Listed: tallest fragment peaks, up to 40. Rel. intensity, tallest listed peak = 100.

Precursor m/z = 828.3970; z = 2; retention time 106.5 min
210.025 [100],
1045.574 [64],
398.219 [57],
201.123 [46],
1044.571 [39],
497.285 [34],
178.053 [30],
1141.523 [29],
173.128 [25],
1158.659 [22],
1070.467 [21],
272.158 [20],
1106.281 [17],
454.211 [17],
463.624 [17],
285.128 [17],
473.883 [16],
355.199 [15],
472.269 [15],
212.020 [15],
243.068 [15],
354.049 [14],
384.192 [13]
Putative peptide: SLAATAATMQQQFC[Carbamidomethyl]K
Probability correct: 90%
Elemental formula: C69H114N20O23S2; Precursor mass error: -0.8 ppm; Bonds covered: 5 of 14; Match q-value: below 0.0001; Organism: Leishmania tarentolae; Observed mass: 1654.779 Da; Residues the ladder does not order: S1-L2, A4-A6, T8-Q12, F13-K15
Matched peaks:
| m/z | ion |
|---|---|
| 173.128 | a2 |
| 201.123 | b2 |
| 272.158 | b3 |
| 454.211 | y3 |
| 1070.467 | y8 |
| 1141.523 | y9 |

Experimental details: Species in the dataset: Leishmania tarentolae and Trypanosoma cruzi cruzi. Proteins were digested with trypsin. The instrument used was Q Exactive.